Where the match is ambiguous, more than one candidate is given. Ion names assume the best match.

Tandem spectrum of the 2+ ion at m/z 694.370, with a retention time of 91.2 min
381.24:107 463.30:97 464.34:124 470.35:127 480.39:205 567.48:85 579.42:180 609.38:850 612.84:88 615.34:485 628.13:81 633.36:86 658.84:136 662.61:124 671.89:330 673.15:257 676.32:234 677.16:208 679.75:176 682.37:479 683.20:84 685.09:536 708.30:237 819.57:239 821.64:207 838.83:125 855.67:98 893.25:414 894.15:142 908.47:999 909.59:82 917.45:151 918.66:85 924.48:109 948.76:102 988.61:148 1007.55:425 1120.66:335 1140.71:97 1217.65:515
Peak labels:
381.24  b3
464.34  y4
480.39  b4
567.48  b5
579.42  y5
609.38  y11^2
685.09  p-H2O^2
708.30  y6
908.47  y8
909.59  y8 M+1
924.48  b8
1007.55  y9
1120.66  y10
1140.71  b10
1217.65  y11
Candidate sequences:
* (+57.02)-LPLVSLEDTDTK, 0.75
Measured neutral mass: 1386.725 Da

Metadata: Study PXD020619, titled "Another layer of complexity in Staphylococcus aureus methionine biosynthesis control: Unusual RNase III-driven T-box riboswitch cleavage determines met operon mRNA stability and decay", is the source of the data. Sample from Staphylococcus aureus subsp. aureus str. Newman. Experimental condition: strain: Newman; material: cells; medium: chemically defined medium without methionine; treatment: methionine addition after methionine deprivation; dose: 10 mM methionine; time: 60 min after methionine addition; method: Orbitrap Elite, label-free. Peptides were generated by digestion with trypsin. Method used for fragmentation: CID. Low-resolution MS/MS; allow 0.5 m/z on fragment masses.